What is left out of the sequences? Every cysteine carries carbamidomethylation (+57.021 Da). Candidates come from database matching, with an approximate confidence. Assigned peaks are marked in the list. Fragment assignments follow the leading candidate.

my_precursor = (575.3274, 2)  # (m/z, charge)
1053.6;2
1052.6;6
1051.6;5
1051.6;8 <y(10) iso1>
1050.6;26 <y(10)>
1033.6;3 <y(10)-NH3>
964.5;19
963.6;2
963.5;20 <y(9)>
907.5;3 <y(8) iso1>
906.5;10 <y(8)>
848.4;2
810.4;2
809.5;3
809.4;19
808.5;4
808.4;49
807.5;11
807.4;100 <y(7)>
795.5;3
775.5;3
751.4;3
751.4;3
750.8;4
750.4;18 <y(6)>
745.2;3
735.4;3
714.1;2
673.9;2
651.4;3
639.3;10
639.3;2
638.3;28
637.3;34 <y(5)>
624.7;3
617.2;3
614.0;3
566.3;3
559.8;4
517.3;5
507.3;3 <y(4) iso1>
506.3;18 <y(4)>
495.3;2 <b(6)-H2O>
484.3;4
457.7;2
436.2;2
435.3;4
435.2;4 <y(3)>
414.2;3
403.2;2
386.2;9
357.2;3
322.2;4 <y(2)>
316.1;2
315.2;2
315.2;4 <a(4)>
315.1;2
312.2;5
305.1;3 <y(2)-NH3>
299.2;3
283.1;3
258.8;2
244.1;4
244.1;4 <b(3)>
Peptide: VSGVGLMALFR (high)
Mods: none | Molecular formula: C52H88N14O13S | Calculated monoisotopic mass: 1148.6376 Da | Precursor mass error: +2.3 ppm | Intensity explained: 50% | Backbone bonds with an ion: 9 of 10 | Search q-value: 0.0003

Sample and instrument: Sample: Euglena gracilis. Proteolytic enzyme: trypsin. Fragment tolerance: 0.5 m/z.